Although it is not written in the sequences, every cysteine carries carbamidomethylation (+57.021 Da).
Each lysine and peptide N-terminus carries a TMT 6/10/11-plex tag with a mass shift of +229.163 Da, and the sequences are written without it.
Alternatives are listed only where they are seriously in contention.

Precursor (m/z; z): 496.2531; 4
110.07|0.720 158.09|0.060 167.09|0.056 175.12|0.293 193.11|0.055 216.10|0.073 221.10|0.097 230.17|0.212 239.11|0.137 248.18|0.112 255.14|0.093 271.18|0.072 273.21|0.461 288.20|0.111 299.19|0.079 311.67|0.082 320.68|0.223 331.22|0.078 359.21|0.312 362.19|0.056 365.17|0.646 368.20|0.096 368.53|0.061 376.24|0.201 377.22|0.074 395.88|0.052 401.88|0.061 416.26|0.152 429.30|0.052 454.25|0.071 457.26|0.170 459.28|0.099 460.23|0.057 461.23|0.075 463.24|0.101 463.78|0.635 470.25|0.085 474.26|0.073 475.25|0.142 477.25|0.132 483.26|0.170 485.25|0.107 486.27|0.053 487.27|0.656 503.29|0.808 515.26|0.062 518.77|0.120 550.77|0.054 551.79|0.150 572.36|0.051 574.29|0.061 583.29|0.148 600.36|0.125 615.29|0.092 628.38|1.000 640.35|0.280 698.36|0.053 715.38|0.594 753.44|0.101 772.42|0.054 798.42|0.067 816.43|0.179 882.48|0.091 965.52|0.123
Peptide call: EQLDTHM[Oxidation]ELHSQLR
Estimated probability: 99%
Could also be: none found
Calculated monoisotopic mass: 1980.9890 Da | Intensity explained: 57% | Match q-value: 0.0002 | From protein: Microtubule-actin cross-linking factor 1, isoforms 6/7 (Macf1, Q69ZZ9) | Residues: 2289-2302 | Order not fixed by the main ion series: none
Annotated peaks: [(110.07, "imm. H"), (158.09, "y1-NH3"), (175.12, "y1"), (216.10, "SQ internal"), (221.10, "TH-H2O internal"), (230.17, "whole tag"), (239.11, "TH internal"), (271.18, "y2-NH3"), (288.20, "y2"), (311.67, "y5-H2O(2+)"), (320.68, "y5(2+)"), (331.22, "a1"), (359.21, "b1"), (377.22, "y6(2+)"), (416.26, "y3"), (459.28, "a2"), (470.25, "b2-NH3"), (477.25, "b6(2+)"), (483.26, "y8-CH4SO(2+)"), (486.27, "y4-NH3"), (487.27, "b2"), (503.29, "y4"), (515.26, "y8(2+)"), (550.77, "b7(2+)"), (572.36, "a3"), (600.36, "b3"), (615.29, "b8(2+)"), (640.35, "y5"), (698.36, "b4-NH3"), (715.38, "b4"), (753.44, "y6"), (798.42, "b5-H2O"), (816.43, "b5"), (882.48, "y7"), (965.52, "y8-CH4SO")]

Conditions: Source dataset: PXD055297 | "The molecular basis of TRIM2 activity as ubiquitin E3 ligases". Species listed for the study: Homo sapiens and Mus musculus. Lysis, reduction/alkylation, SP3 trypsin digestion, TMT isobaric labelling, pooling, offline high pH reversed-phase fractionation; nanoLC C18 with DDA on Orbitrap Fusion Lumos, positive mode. Sample conditions: method: TMT isobaric labelling, high pH reversed-phase fractionation, nanoLC-MS/MS DDA; fraction: fraction 7. The peptides come from proteins digested with trypsin. Fragmentation was carried out by HCD.